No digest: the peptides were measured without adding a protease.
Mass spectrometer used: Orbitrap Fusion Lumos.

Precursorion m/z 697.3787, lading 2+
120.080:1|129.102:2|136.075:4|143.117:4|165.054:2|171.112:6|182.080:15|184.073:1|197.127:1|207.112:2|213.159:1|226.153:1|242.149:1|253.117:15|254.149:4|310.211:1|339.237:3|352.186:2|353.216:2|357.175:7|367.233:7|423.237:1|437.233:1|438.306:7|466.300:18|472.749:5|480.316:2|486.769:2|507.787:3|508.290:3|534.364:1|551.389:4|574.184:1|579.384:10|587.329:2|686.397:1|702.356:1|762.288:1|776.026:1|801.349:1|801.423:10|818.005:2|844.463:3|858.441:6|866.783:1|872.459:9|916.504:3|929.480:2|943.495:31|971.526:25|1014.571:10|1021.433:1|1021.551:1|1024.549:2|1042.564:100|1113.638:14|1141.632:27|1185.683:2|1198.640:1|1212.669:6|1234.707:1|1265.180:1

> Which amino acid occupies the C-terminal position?
Y, tyrosine.

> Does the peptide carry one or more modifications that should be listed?
No reportable modification.

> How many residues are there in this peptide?
13 residues in total.

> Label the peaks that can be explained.
1042.564 b(10)
1141.632 b(11)
971.526 b(9)
182.080 y(1)
253.117 y(2)
1113.638 a(11)
801.423 b(7)
1014.571 a(10)
357.175 DGLA internal
858.441 b(8)
1212.669 b(12)
171.112 GI internal
136.075 imm Y
143.117 GI-CO internal
1024.549 b(10)-H2O
352.186 y(3)
587.329 PYRGI internal
242.149 GLA internal
702.356 PYRGID internal
197.127 b(2)
686.397 b(6)

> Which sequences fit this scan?
VPYRGIDGLAVAY 0.99

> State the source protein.
Mitogen-activated protein kinase kinase kinase 21 (MAP3K21, Q5TCX8, Homo sapiens), residues 342 to 354.